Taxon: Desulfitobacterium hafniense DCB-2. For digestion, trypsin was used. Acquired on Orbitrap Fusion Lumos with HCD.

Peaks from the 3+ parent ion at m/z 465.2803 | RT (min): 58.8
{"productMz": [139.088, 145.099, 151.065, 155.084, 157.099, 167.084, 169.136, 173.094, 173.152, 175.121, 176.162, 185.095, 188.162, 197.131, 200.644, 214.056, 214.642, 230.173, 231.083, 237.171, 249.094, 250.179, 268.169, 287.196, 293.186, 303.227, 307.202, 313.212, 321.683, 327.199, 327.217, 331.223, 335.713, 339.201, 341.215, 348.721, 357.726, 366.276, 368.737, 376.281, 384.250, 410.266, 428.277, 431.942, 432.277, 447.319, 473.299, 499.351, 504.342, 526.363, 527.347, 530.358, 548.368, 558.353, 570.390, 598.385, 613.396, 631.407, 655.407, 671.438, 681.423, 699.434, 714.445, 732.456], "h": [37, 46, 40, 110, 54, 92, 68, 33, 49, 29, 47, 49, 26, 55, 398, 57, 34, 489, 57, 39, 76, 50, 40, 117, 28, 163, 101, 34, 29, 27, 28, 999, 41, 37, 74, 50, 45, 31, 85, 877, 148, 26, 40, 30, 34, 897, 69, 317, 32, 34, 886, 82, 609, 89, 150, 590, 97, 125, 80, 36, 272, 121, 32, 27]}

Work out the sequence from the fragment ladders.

Taking the precursor at m/z 465.2803 with its charge of 3+, we get a neutral mass of 1392.819 Da.

The y ladder begins at 19.018 (water plus a proton) and is read from the C-terminus:
y1 376.281: +357.263 = K(+229.16)
y2 447.319: +71.038 = A
y3 548.368: +101.049 = T
From the final y ion to the full peptide (MH+): 845.46 = an unresolved gap

b series, N-terminal end first, starting from the mass of a proton (1.007):
b1 331.223: +330.216 = T with the terminal +229.16
b2 428.277: +97.054 = P
b3 527.347: +99.070 = V
b4 598.385: +71.038 = A
b5 699.434: +101.049 = T

Across the two ladders, b 699.434 to the complement of y 548.368: 147.03 = M(+15.99)

[TMT6plex]-TPVATM[Oxidation]TAK[TMT6plex], calculated mass 1392.805 Da, is the peptide that was matched.

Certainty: 0.99
Matched peaks:
376.281: y1 +K[TMT6plex]
447.319: y2 +A
548.368: y3 +T
331.223: b1 +[TMT6plex]-T
428.277: b2 +P
527.347: b3 +V
598.385: b4 +A
699.434: b5 +T
530.358: y3-H2O
631.407: y4-CH4SO
339.201: y4-H2O^2+
732.456: y5-CH4SO
410.266: b2-H2O
681.423: b5-H2O
303.227: a1
499.351: a3
570.390: a4
671.438: a5
145.099: AT-CO internal
155.084: AT-H2O internal
169.136: PV-CO internal
173.094: AT internal
197.131: PV internal
231.083: TM[Oxidation]-H2O internal
249.094: TM[Oxidation] internal
268.169: PVA internal
230.173: tag ion